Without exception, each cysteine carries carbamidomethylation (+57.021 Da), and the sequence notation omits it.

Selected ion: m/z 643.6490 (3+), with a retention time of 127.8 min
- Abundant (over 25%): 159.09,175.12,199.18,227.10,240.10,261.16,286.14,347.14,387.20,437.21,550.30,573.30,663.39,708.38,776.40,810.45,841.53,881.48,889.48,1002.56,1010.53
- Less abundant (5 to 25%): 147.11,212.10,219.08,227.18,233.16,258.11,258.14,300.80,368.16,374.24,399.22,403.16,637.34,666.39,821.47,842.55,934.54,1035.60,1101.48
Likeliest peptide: EQQEEFKEAFLLFDR 99%
Elemental formula: C88H129N21O28; Calculated monoisotopic mass: 1927.9316 Da; Mass error: -3.3 ppm; Precursor neutral mass: 1927.925 Da
Fragment annotation:
* 550.30 = y4
* 175.12 = y1
* 437.21 = y3
* 240.10 = b2-H2O
* 663.39 = y5
* 810.45 = y6
* 1010.53 = y8
* 881.48 = y7
* 258.11 = b2
* 1101.48 = b9-H2O
* 368.16 = b3-H2O
Probable second peptide in the scan: DGIILCELINK, 2+, precursor 644.35. Ions: y1 147.11, y2 261.16, b3 286.14, y3 374.24, b4 399.22, y6 776.40, y7 889.48, y8 1002.56

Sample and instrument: The origin of the sample is Rattus norvegicus. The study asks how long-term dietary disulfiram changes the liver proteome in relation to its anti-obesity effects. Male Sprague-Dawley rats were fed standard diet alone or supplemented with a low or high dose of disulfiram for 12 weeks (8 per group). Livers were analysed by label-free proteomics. Sample details: strain: Sprague-Dawley; material: liver; treatment: disulfiram; dose: 100 mg/kg body weight; medium: standard diet; time: 12 weeks. The protease here was trypsin. How were the spectra acquired? On Q Exactive, using HCD.